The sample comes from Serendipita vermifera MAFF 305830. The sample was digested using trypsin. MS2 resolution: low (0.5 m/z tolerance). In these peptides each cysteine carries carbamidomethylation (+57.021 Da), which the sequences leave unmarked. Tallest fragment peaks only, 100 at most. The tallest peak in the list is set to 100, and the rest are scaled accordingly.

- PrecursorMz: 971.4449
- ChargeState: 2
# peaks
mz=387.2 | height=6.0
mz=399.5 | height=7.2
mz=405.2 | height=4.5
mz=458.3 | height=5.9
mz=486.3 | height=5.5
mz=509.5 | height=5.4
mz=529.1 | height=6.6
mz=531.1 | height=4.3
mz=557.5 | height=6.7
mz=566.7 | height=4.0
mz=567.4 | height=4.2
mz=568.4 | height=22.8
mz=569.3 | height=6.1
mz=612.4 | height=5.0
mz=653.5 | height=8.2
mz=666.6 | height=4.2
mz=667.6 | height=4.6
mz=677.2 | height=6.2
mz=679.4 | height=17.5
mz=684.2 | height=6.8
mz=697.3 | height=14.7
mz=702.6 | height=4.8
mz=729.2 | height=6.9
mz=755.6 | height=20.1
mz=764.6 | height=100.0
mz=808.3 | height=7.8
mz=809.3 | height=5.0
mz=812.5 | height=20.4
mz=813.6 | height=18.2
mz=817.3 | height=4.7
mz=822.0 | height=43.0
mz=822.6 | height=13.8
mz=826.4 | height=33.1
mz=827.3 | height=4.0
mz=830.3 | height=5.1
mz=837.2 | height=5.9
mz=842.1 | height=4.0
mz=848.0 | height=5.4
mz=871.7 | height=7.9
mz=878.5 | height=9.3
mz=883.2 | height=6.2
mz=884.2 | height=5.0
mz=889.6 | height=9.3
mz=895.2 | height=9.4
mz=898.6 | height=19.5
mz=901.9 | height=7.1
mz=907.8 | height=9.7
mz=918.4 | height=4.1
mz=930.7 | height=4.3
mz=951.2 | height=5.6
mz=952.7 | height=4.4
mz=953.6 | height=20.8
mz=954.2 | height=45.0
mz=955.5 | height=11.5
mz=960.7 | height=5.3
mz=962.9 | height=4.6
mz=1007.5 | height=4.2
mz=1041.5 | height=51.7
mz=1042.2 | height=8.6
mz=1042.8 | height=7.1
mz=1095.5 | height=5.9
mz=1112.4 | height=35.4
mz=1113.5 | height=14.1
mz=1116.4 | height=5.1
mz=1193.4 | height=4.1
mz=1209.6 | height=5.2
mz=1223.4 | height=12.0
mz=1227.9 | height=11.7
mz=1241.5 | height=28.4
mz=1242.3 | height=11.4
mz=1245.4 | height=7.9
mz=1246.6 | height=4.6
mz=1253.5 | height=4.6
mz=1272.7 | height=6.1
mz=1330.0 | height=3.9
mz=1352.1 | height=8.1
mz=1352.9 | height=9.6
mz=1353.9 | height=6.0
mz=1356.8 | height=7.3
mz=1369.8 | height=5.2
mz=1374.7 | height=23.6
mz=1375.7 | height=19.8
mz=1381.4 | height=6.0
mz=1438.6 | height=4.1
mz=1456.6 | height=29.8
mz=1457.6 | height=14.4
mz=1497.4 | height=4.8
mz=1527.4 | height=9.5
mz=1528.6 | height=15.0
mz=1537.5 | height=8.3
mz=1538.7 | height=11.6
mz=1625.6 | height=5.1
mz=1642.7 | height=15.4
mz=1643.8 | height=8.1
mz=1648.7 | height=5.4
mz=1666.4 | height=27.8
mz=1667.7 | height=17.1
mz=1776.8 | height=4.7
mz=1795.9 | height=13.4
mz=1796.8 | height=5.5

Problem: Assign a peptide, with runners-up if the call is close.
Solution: WLDASQEASKEEYEEK (prob. 0.99)

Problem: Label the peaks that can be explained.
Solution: 405.2 (y3) | 568.4 (y4) | 697.3 (y5) | 826.4 (y6) | 954.2 (y7) | 1041.5 (y8) | 1112.4 (y9) | 1241.5 (y10) | 1369.8 (y11) | 1456.6 (y12) | 1527.4 (y13) | 764.6 (y13++) | 1642.7 (y14) | 822.0 (y14++) | 878.5 (y15++) | 486.3 (b4) | 830.3 (b7) | 1116.4 (b10) | 1245.4 (b11) | 1374.7 (b12) | 1537.5 (b13) | 1795.9 (b15) | 898.6 (b15++) | 808.3 (y6-H2O) | 1095.5 (y9-NH3) | 1223.4 (y10-H2O) | 1438.6 (y12-H2O) | 1625.6 (y14-NH3) | 684.2 (b6-NH3) | 812.5 (b7-H2O) | 1648.7 (b14-H2O) | 458.3 (a4) | 569.3 (y4 M+1) | 827.3 (y6 M+1) | 1113.5 (y9 M+1) | 1242.3 (y10 M+1) | 1246.6 (b11 M+1) | 1375.7 (b12 M+1) | 1457.6 (y12 M+1) | 1643.8 (y14 M+1) | 1796.8 (b15 M+1)

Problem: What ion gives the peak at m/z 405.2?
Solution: The peak at m/z 405.2 belongs to y3, i.e. the last 3 residues (EEK), charge 1+.

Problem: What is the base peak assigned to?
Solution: The ion at m/z 764.6 is y13++, corresponding to the last 13 residues (ASQEASKEEYEEK), charge 2+.